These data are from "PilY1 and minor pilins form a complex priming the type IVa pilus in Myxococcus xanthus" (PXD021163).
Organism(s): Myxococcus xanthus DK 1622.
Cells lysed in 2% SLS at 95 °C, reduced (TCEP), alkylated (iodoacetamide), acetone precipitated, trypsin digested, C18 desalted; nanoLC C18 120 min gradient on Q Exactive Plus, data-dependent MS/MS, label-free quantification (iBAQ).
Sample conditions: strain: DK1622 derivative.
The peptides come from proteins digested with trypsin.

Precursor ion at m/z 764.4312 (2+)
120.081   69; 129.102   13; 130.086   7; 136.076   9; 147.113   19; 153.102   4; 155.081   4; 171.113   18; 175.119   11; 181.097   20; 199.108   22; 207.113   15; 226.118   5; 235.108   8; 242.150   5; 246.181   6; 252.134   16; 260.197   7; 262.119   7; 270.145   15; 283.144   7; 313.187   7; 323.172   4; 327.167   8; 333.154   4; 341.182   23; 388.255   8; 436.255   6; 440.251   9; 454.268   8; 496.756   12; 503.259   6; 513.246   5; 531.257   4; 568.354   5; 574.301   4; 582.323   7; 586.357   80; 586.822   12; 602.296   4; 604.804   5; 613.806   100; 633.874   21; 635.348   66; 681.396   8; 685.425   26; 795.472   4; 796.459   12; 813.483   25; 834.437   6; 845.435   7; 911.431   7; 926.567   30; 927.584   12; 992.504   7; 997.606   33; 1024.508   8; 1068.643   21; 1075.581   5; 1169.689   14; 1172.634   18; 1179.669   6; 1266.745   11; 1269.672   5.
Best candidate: GGFPTAALQVPTGALK, 0.99
Modifications: none
Matched intensity: 61%
Cleavages seen: 11 of 15
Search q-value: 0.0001
From protein: Lipoprotein (MXAN_1539, Q1DC33)
Species: Myxococcus xanthus
Neutral mass: 1526.848 Da
Peak annotations:
147.113  y1
260.197  y2
388.255  y4
586.357  y6
685.425  y7
813.483  y8
926.567  y9
997.606  y10
1068.643  y11
1169.689  y12
1266.745  y13
633.874  y13(2+)
262.119  b3
531.257  b6
602.296  b7
129.102  y1-H2O
130.086  y1-NH3
795.472  y8-H2O
796.459  y8-NH3
513.246  b6-H2O
503.259  a6
574.301  a7
171.113  int(PT-CO)
181.097  int(PT-H2O)
199.108  int(PT)
242.150  int(LQ)
252.134  int(PTA-H2O)
270.145  int(PTA)
313.187  int(ALQ)
327.167  int(PTGA)
341.182  int(PTAA)
440.251  int(PTGAL)
454.268  int(PTAAL)
582.323  int(PTAALQ)
120.081  immonium F